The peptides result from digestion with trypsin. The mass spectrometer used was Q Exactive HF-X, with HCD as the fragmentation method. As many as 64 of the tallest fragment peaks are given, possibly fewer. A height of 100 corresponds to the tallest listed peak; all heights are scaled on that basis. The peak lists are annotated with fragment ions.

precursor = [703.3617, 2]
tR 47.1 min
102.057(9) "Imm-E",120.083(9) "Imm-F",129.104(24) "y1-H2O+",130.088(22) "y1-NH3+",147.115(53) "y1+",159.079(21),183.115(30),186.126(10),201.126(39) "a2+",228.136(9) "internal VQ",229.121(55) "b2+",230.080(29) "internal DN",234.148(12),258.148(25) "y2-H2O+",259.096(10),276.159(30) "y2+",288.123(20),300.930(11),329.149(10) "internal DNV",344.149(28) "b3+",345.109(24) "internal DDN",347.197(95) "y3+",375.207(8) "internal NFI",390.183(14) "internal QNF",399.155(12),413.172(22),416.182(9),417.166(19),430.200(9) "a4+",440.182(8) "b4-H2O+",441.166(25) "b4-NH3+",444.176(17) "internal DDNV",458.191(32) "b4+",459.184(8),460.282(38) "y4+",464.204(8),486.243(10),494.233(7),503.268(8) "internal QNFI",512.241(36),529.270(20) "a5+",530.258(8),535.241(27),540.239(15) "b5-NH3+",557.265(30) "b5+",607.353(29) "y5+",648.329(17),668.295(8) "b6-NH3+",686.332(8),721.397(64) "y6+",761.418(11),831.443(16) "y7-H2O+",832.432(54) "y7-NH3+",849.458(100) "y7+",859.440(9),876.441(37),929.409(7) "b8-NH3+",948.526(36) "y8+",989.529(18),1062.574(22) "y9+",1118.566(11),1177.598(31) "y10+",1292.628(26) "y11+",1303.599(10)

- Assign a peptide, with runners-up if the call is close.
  {"LDDNVQNFIAEK": "99%"}
Probably co-isolated: TGEEIDLIADDSK (2+, m/z 703.35): b2+ (159.079) | y2+ (234.148) | b3+ (288.123) | b4+ (417.166) | y4+ (464.204) | y5+ (535.241) | y6+ (648.329) | y7+ (761.418) | y8+ (876.441) | y9+ (989.529) | y10+ (1118.566)